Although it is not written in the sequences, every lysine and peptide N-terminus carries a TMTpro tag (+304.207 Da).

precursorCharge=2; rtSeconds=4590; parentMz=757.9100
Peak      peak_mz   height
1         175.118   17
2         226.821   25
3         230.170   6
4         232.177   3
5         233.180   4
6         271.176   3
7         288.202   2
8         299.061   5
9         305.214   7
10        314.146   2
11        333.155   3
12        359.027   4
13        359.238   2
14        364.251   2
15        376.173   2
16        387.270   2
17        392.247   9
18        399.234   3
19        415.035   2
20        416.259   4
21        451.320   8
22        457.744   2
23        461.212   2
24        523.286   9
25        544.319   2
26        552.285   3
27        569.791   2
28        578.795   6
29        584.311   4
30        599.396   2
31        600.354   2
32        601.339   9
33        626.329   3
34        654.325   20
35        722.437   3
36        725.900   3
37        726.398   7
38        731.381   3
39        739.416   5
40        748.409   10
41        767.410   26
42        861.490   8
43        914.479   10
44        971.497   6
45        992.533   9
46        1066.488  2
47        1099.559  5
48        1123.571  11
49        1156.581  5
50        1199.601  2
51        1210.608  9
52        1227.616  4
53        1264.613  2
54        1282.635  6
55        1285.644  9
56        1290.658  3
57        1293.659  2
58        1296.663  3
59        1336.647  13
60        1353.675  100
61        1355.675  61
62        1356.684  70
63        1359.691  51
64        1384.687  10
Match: SMMIFGQGAIR
Confidence in the match: 99%
Chemical formula: C60[13C]7H112N16[15N]2O17S2
Calculated monoisotopic mass: 1513.8070 Da
Mass error: -1.0 ppm
Intensity explained: 32%
Bonds covered: 10 of 10
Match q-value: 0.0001
Observed mass: 1513.805 Da
Assignments:
y(1)+	175.118
y(2)+	288.202
y(3)+	359.238
y(4)+	416.259
y(5)+	544.319
y(6)+	601.339
y(7)+	748.409
y(8)+	861.490
y(9)+	992.533
y(10)+	1123.571
b(1)+	392.247
b(2)+	523.286
b(3)+	654.325
b(4)+	767.410
b(5)+	914.479
b(6)+	971.497
b(7)+	1099.559
b(8)+	1156.581
b(9)+	1227.616
y(2)-NH3+	271.176
y(4)-NH3+	399.234
y(6)-NH3+	584.311
y(7)-NH3+	731.381
a(1)+	364.251
a(3)+	626.329
a(4)+	739.416
int. GQGA	314.146
int. FGQ	333.155
int. MMI	376.173
cleaved tag	305.214

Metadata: Protein cleavage by trypsin. The instrument used was Orbitrap Fusion Lumos.